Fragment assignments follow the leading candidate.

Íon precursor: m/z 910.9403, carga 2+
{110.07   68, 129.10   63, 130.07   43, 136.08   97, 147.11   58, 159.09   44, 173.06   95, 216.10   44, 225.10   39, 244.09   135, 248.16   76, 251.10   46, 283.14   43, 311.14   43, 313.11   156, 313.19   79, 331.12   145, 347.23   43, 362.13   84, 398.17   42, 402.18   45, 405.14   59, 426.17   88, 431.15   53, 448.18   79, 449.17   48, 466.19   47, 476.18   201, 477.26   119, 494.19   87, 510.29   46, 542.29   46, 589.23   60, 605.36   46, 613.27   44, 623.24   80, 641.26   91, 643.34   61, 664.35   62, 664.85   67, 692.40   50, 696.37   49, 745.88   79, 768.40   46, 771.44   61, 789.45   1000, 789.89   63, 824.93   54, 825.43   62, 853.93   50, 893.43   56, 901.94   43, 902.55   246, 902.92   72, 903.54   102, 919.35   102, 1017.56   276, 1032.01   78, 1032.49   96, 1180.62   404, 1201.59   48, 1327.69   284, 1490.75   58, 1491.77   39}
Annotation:
129.10 y1-18
136.08 immonium Y
147.11 y1
173.06 b2
216.10 a3
244.09 b3
248.16 y2
251.10 SY internal
283.14 YF-28 internal
311.14 YF internal
313.11 b4-18
313.19 PSK internal
331.12 b4
426.17 FYD internal
466.19 a5
476.18 b5-18
477.26 y4
494.19 b5
542.29 PSKTQ internal
589.23 YFYD internal
605.36 y5
613.27 a6
623.24 b6-18
641.26 b6
643.34 PSKTQT internal
664.35 y11^2
664.85 y11^2 isotope
692.40 y6
745.88 y12^2
789.45 y7
901.94 parent-18^2
919.35 b8
1017.56 y9
1180.62 y10
1327.69 y11
1490.75 y12
Peptide call: DGASYFYDIPSKTQTK
Match probability: 0.99
Mods: none
Molecular formula: C82H121N19O28
Matched intensity: 71%
Backbone bonds with an ion: 13 of 15
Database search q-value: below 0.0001
Protein: 3-hydroxyacyl-CoA dehydrogenase NAD-binding protein (Celly_2545, F0RIL8)
Protein's organism: Cellulophaga lytica
Measured neutral mass: 1819.866 Da

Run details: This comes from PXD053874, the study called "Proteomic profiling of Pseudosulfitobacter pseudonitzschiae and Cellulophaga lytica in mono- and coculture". Species in the dataset: Cellulophaga lytica and Pseudosulfitobacter pseudonitzschiae. The sample: material: cells from agar colonies; medium: RMAR agar (1.2% agar). Cleavage enzyme: trypsin. Spectra were acquired by HCD fragmentation; the instrument was Orbitrap Exploris 480.